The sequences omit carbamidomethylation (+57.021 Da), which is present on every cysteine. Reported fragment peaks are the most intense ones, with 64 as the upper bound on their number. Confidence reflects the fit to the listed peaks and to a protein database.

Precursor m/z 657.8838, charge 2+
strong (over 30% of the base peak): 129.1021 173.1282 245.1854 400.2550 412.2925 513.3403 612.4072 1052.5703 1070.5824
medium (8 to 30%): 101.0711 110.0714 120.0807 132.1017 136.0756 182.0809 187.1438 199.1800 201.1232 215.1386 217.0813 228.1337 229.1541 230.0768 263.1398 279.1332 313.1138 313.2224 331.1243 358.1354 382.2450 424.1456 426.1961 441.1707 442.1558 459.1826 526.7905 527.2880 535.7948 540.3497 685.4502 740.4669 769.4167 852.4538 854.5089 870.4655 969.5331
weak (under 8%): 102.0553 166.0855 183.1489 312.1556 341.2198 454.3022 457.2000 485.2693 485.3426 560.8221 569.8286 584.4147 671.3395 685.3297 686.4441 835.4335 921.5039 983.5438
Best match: SIKALVQNDTLL - 99%
Elemental formula: C58H103N15O19
Calculated monoisotopic mass: 1313.7555 Da
Precursor mass error: -1.8 ppm
Bonds covered: 9 of 11
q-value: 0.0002
Taxon: Homo sapiens
Observed mass: 1313.753 Da
Order taken from the database: S1-I2, K3-A4
Peak annotations: a2 at 173.1282, b6 at 612.4072, y2 at 245.1854, b5 at 513.3403, b10-H2O at 1052.5703, internal KALV at 412.2925, b10 at 1070.5824, b4 at 400.2550, internal TL at 215.1386, y1 at 132.1017, b10(2+) at 535.7948, b2 at 201.1232, internal NDT-H2O at 313.1138, b7 at 740.4669, b9 at 969.5331, internal TL-CO at 187.1438, internal NDT at 331.1243, internal VQ at 228.1337, internal ND at 230.0768, internal IKA at 313.2224, internal QNDT at 459.1826, internal QND at 358.1354, internal DT at 217.0813, b10-H2O(2+) at 526.7905, immonium Q at 101.0711, b8 at 854.5089, b4-H2O at 382.2450, a5 at 485.3426, internal LVQ at 341.2198, a6 at 584.4147, internal VQND at 457.2000, b9(2+) at 485.2693

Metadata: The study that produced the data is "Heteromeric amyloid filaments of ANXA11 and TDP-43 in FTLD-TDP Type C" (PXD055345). Sample: Homo sapiens. Sample conditions: material: prefrontal cortex, sarkosyl-insoluble filament extract; clinical group: FTLD-TDP type C; extract: sarkosyl-insoluble, chymotrypsin digest; fraction: 4. Proteolytic enzyme: chymotrypsin. Instrument and fragmentation method: Q Exactive Plus, HCD.